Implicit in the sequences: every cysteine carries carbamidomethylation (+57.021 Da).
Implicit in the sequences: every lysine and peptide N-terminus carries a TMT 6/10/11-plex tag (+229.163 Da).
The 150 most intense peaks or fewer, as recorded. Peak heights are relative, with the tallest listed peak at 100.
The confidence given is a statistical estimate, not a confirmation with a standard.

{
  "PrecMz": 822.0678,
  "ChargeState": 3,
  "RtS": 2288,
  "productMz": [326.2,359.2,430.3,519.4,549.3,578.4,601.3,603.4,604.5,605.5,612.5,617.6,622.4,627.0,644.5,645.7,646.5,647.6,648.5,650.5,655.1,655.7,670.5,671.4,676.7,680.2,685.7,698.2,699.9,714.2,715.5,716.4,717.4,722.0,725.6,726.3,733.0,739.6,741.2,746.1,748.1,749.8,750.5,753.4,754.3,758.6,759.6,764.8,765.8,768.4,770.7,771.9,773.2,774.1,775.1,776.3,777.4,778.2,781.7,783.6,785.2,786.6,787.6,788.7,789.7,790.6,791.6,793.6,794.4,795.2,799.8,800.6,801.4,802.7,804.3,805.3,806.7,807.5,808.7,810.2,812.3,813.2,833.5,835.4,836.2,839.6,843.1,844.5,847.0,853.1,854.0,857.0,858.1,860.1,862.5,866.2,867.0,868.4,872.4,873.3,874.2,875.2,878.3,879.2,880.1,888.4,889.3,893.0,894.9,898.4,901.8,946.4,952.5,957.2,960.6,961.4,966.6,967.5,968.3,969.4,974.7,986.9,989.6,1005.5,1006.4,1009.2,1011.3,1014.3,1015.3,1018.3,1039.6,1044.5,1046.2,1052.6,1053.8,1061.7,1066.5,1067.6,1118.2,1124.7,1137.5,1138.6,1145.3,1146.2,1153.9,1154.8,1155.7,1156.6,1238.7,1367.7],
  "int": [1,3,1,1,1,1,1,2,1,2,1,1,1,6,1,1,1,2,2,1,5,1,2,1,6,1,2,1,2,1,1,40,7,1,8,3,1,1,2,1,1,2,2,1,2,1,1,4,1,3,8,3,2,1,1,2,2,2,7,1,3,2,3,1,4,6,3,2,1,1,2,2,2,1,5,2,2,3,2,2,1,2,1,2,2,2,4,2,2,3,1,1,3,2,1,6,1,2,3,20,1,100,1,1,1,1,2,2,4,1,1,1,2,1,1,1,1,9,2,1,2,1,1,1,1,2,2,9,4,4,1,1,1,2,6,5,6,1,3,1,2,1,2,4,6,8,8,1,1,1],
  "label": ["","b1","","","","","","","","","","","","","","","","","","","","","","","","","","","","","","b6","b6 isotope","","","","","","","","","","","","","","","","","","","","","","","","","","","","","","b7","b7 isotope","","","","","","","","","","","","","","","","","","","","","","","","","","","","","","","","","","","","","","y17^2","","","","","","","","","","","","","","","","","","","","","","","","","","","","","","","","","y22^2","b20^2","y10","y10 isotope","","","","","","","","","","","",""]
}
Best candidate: EAGGGDAGPRETAPTSTYSSPAR
Estimated confidence: 99%
Molecular formula: C99[13C]4H163N30[15N]O39
Calculated mass: 2463.1829 Da
Precursor mass error: -0.5 ppm
Explained intensity: 34%
Bond coverage: 5 of 22
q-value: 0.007
Source protein: Heat shock 70 kDa protein 12A (Hspa12a, Q8K0U4)
Position in protein: 5-27
Residues the ladder does not order: A2-D6, G8-A13, P14-S20, P21-R23

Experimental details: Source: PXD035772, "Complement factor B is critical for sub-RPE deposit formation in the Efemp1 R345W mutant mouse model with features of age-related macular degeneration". Taxonomy: Mus musculus. The digesting enzyme was trypsin. Spectra from Orbitrap Fusion Lumos, fragmentation method CID. Expect fragment mass errors of up to 0.5 m/z.